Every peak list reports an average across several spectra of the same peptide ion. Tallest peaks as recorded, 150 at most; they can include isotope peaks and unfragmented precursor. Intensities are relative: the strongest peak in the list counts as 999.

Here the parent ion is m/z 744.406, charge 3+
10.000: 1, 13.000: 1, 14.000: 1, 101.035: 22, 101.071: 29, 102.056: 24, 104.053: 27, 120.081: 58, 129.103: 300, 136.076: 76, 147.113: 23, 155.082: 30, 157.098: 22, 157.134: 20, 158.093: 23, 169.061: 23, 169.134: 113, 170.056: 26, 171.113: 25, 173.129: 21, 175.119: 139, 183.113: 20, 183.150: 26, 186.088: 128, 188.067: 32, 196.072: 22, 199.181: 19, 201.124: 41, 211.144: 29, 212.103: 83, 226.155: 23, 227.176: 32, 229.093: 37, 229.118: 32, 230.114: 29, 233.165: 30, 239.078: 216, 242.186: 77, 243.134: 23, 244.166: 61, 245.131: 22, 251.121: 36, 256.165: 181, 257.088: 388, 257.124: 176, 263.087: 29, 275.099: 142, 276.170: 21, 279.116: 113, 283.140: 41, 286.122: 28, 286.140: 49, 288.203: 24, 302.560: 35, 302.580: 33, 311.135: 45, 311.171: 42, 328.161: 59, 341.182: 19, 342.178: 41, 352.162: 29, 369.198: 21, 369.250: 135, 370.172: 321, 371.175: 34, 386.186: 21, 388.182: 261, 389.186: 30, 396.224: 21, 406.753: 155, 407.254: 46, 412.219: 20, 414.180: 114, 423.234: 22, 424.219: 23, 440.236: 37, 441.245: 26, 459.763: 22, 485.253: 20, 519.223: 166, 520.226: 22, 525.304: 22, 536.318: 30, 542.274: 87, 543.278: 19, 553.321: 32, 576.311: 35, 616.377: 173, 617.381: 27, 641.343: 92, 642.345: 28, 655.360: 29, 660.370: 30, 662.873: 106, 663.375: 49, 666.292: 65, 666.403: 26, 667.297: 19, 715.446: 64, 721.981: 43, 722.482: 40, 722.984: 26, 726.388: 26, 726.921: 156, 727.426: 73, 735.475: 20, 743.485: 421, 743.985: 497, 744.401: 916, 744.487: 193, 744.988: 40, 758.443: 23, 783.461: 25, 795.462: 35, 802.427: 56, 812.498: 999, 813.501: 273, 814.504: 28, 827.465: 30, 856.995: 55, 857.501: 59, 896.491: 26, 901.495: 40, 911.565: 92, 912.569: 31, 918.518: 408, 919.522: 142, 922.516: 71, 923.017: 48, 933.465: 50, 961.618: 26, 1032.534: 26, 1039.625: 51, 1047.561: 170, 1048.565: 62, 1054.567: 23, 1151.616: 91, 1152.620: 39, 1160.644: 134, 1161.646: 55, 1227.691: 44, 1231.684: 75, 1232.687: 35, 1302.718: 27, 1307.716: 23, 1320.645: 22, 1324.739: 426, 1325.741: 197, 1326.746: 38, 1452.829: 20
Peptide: GS(carb)SLMFLKPGMQVPVSQLIR
Confidence: 99%
Modified residues: carbamylation on S2
Intensity explained: 54%
Protein's organism: Escherichia coli
Residues the ladder does not order: G1-S2, G10-M11, S16-L18
Identified fragments: 175.119 (y(1)), 288.203 (y(2)), 616.377 (y(5)), 715.446 (y(6)), 812.498 (y(7)), 406.753 (y(7)^2), 911.565 (y(8)), 1039.625 (y(9)), 1227.691 (y(11)), 1324.739 (y(12)), 662.873 (y(12)^2), 1452.829 (y(13)), 726.921 (y(13)^2), 783.461 (y(14)^2), 856.995 (y(15)^2), 922.516 (y(16)^2), 188.067 (b(2)), 275.099 (b(3)), 388.182 (b(4)), 519.223 (b(5)), 666.292 (b(6)), 1320.645 (b(12)), 158.093 (y(1)-NH3), 1307.716 (y(12)-NH3), 170.056 (b(2)-H2O), 257.088 (b(3)-H2O), 370.172 (b(4)-H2O), 744.401 (p^3), 155.082 (int(PG)), 173.129 (int(SL-CO)), 183.113 (int(SL-H2O)), 199.181 (int(LI-CO)), 201.124 (int(SL)), 226.155 (int(KP)), 227.176 (int(LI)), 242.186 (int(LK)), 245.131 (int(LM)), 251.121 (int(MF-CO)), 279.116 (int(MF)), 286.122 (int(PGM)), 412.219 (int(PVSQ)), 414.180 (int(PGMQ)), 525.304 (int(PVSQL)), 101.071 (Imm-Q), 104.053 (Imm-M), 120.081 (Imm-F), 371.175 (b(4)-H2O isotope), 389.186 (b(4) isotope), 407.254 (y(7)^2 isotope), 520.226 (b(5) isotope), 617.381 (y(5) isotope), 663.375 (y(12)^2 isotope), 667.297 (b(6) isotope), 727.426 (y(13)^2 isotope), 813.501 (y(7) isotope), 814.504 (y(7) 2nd isotope), 857.501 (y(15)^2 isotope), 912.569 (y(8) isotope), 923.017 (y(16)^2 isotope), 1325.741 (y(12) isotope), 1326.746 (y(12) 2nd isotope)

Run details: organism=Escherichia coli. MS/MS fragmentation: HCD.